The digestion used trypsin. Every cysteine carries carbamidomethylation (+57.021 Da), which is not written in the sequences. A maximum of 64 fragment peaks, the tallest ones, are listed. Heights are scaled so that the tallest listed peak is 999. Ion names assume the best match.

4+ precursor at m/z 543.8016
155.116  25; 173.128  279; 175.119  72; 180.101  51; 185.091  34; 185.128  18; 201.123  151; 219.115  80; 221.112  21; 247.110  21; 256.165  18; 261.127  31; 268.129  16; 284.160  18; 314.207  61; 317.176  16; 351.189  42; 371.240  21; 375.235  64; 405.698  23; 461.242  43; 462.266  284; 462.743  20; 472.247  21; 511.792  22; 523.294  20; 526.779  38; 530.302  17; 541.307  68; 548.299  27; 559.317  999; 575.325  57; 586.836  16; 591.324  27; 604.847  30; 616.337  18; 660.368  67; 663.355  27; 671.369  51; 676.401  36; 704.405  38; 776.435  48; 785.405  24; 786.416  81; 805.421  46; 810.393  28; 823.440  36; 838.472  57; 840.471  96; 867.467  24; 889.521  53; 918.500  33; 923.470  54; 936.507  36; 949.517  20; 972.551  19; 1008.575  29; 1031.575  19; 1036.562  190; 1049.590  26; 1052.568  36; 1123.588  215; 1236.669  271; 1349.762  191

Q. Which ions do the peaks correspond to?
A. {"175.119": "y1", "375.235": "y3", "462.266": "y4", "559.317": "y5", "660.368": "y6", "823.440": "y7", "936.507": "y8", "1049.590": "y9", "201.123": "b2", "314.207": "b3", "461.242": "b4", "1052.568": "b10", "526.779": "b10^2", "1123.588": "b11", "1236.669": "b12", "1349.762": "b13", "541.307": "y5-18", "805.421": "y7-18", "918.500": "y8-18", "1031.575": "y9-18", "671.369": "y12-17^2", "173.128": "a2", "185.091": "internal-PS", "185.128": "internal-AL", "261.127": "internal-IM(+15.99)", "591.324": "internal-PATHAL"}

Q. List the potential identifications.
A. SIIM(+15.99)GKPATHALLYTPSTVR, probability 0.99

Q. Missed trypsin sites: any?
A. Zero missed sites.